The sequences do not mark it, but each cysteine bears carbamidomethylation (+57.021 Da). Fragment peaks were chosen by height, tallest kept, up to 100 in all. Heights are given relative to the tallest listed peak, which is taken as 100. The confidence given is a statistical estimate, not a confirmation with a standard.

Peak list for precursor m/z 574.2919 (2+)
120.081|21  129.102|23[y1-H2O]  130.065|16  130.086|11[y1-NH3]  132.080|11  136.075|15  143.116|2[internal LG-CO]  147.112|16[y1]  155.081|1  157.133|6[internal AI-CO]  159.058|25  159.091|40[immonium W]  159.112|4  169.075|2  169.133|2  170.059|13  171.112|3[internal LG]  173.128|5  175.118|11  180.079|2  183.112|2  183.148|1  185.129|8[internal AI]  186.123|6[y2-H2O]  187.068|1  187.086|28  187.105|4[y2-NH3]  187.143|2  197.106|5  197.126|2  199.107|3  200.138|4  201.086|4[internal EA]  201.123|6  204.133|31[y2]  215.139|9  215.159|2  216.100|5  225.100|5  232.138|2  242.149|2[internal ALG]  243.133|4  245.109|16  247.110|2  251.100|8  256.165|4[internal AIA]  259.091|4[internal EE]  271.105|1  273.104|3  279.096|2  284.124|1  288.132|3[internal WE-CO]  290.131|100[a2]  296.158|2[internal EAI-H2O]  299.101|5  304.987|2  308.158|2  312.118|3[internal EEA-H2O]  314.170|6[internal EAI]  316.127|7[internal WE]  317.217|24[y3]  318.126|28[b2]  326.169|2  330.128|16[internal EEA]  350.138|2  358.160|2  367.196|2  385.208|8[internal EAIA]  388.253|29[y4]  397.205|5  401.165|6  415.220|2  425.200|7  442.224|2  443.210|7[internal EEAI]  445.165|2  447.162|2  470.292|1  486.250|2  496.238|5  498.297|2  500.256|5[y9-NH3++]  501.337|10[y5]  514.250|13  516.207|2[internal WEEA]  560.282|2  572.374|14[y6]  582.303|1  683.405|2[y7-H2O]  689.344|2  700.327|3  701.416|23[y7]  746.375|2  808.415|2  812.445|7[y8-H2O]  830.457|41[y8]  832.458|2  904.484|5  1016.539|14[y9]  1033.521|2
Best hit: MWEEAIALGK 99%
Mass error: -4.4 ppm
Matched intensity: 61%
Cleavages seen: 9 of 9
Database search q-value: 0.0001
Taxon: Mus musculus
Observed mass: 1146.569 Da

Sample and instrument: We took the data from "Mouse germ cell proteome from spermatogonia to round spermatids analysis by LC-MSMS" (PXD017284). Species: Mus musculus. Proteomic profiling of mouse male germ cells isolated at nine sub-stages of spermatogenesis, from spermatogonia through meiosis to round spermatids. Each sample's peptides were split into five high-pH fractions and each fraction was analysed three times. Conditions of this sample: material: male germ cells; fraction: fraction 2. Cleavage enzyme: trypsin. Tandem mass spectra were obtained on Q Exactive HF by means of HCD fragmentation.